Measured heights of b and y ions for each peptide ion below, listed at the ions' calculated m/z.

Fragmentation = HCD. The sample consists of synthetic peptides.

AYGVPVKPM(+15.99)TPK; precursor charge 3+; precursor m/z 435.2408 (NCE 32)
mz 147.113 intensity 2 [y1]
mz 235.108 intensity 25 [b2]
mz 244.166 intensity 17 [y2]
mz 292.129 intensity 29 [b3]
mz 345.213 intensity 5 [y3]
mz 359.202 intensity 11 [y6++]
mz 391.198 intensity 1 [b4]
mz 408.736 intensity 3 [y7++]
mz 457.262 intensity 100 [y8++]
mz 492.249 intensity 2 [y4]
mz 506.797 intensity 2 [y9++]
mz 535.307 intensity 4 [y10++]
mz 589.301 intensity 69 [y5]
mz 616.839 intensity 2 [y11++]
mz 717.396 intensity 43 [y6]
mz 816.465 intensity 14 [y7]
mz 913.518 intensity 21 [y8]

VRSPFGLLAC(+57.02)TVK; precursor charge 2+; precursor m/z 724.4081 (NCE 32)
mz 147.113 intensity 77 [y1]
mz 246.181 intensity 49 [y2]
mz 256.177 intensity 23 [b2]
mz 343.209 intensity 19 [b3]
mz 347.229 intensity 40 [y3]
mz 379.221 intensity 20 [b7++]
mz 435.763 intensity 55 [b8++]
mz 471.282 intensity 53 [b9++]
mz 507.260 intensity 40 [y4]
mz 551.297 intensity 7 [b10++]
mz 553.307 intensity 7 [y10++]
mz 578.297 intensity 37 [y5]
mz 587.330 intensity 16 [b5]
mz 596.823 intensity 7 [y11++]
mz 601.821 intensity 7 [b11++]
mz 644.352 intensity 15 [b6]
mz 651.355 intensity 3 [b12++]
mz 674.874 intensity 3 [y12++]
mz 691.381 intensity 26 [y6]
mz 757.436 intensity 100 [b7]
mz 804.465 intensity 4 [y7]
mz 861.486 intensity 18 [y8]
mz 870.520 intensity 83 [b8]
mz 941.557 intensity 90 [b9]
mz 1008.555 intensity 6 [y9]
mz 1101.587 intensity 39 [b10]
mz 1105.607 intensity 26 [y10]
mz 1192.639 intensity 30 [y11]
mz 1202.635 intensity 55 [b11]
mz 1301.703 intensity 50 [b12]

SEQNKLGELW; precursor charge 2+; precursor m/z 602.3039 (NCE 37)
mz 205.097 intensity 100 [y1]
mz 217.082 intensity 34 [b2]
mz 318.181 intensity 31 [y2]
mz 345.140 intensity 13 [b3]
mz 459.183 intensity 13 [b4]
mz 587.278 intensity 8 [b5]
mz 617.329 intensity 2 [y5]
mz 700.362 intensity 15 [b6]
mz 745.424 intensity 9 [y6]
mz 757.384 intensity 8 [b7]
mz 859.467 intensity 7 [y7]
mz 886.427 intensity 15 [b8]
mz 987.526 intensity 2 [y8]
mz 999.511 intensity 3 [b9]

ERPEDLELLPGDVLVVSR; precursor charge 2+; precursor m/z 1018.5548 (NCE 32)
mz 175.119 intensity 33 [y1]
mz 262.151 intensity 10 [y2]
mz 286.151 intensity 42 [b2]
mz 361.219 intensity 6 [y3]
mz 512.246 intensity 19 [b4]
mz 573.372 intensity 4 [y5]
mz 627.273 intensity 100 [b5]
mz 672.440 intensity 98 [y6]
mz 732.372 intensity 8 [b13++]
mz 740.357 intensity 8 [b6]
mz 869.400 intensity 23 [b7]
mz 941.541 intensity 67 [y9]
mz 954.033 intensity 50 [y17++]
mz 982.484 intensity 15 [b8]
mz 1054.625 intensity 19 [y10]
mz 1095.568 intensity 38 [b9]
mz 1167.710 intensity 25 [y11]
mz 1249.642 intensity 4 [b11]
mz 1296.752 intensity 8 [y12]
mz 1364.669 intensity 50 [b12]
mz 1409.836 intensity 62 [y13]
mz 1463.738 intensity 6 [b13]
mz 1524.863 intensity 10 [y14]
mz 1576.822 intensity 6 [b14]
mz 1750.958 intensity 29 [y16]
mz 1861.991 intensity 6 [b17]

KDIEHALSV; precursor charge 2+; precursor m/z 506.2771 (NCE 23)
mz 118.086 intensity 16 [y1]
mz 205.118 intensity 97 [y2]
mz 312.161 intensity 7 [b5++]
mz 318.202 intensity 12 [y3]
mz 347.680 intensity 38 [b6++]
mz 389.239 intensity 8 [y4]
mz 404.222 intensity 90 [b7++]
mz 447.738 intensity 100 [b8++]
mz 486.256 intensity 11 [b4]
mz 526.298 intensity 13 [y5]
mz 623.315 intensity 34 [b5]
mz 655.341 intensity 9 [y6]
mz 694.352 intensity 46 [b6]
mz 768.425 intensity 13 [y7]
mz 807.436 intensity 86 [b7]
mz 883.452 intensity 58 [y8]
mz 894.468 intensity 7 [b8]

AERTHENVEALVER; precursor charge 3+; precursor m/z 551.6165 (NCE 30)
mz 175.119 intensity 10 [y1]
mz 201.087 intensity 2 [b2]
mz 298.151 intensity 12 [b5++]
mz 304.162 intensity 5 [y2]
mz 357.188 intensity 1 [b3]
mz 362.672 intensity 30 [b6++]
mz 403.230 intensity 16 [y3]
mz 419.694 intensity 100 [b7++]
mz 458.236 intensity 2 [b4]
mz 469.228 intensity 43 [b8++]
mz 516.314 intensity 22 [y4]
mz 533.749 intensity 35 [b9++]
mz 569.268 intensity 21 [b10++]
mz 587.351 intensity 54 [y5]
mz 595.295 intensity 22 [b5]
mz 625.810 intensity 3 [b11++]
mz 675.344 intensity 2 [b12++]
mz 716.394 intensity 64 [y6]
mz 724.337 intensity 8 [b6]
mz 726.881 intensity 3 [y12++]
mz 815.462 intensity 17 [y7]
mz 838.380 intensity 8 [b7]
mz 929.505 intensity 15 [y8]
mz 937.449 intensity 3 [b8]
mz 1058.548 intensity 3 [y9]

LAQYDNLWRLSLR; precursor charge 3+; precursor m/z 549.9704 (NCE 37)
mz 175.119 intensity 33 [y1]
mz 185.128 intensity 22 [b2]
mz 288.203 intensity 4 [y2]
mz 313.187 intensity 4 [b3]
mz 322.714 intensity 4 [y5++]
mz 375.235 intensity 9 [y3]
mz 415.753 intensity 12 [y6++]
mz 472.295 intensity 11 [y7++]
mz 488.319 intensity 15 [y4]
mz 529.317 intensity 100 [y8++]
mz 586.830 intensity 39 [y9++]
mz 668.362 intensity 91 [y10++]
mz 732.391 intensity 87 [y11++]
mz 767.910 intensity 92 [y12++]

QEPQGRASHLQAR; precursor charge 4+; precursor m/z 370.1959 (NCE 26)
mz 175.119 intensity 2 [y1]
mz 244.153 intensity 4 [y4++]
mz 246.156 intensity 4 [y2]
mz 258.108 intensity 2 [b2]
mz 312.682 intensity 2 [y5++]
mz 332.521 intensity 10 [y9+++]
mz 374.215 intensity 14 [y3]
mz 375.207 intensity 8 [y10+++]
mz 407.558 intensity 100 [y11+++]
mz 487.299 intensity 8 [y4]
mz 498.278 intensity 9 [y9++]
mz 562.308 intensity 13 [y10++]
mz 610.834 intensity 3 [y11++]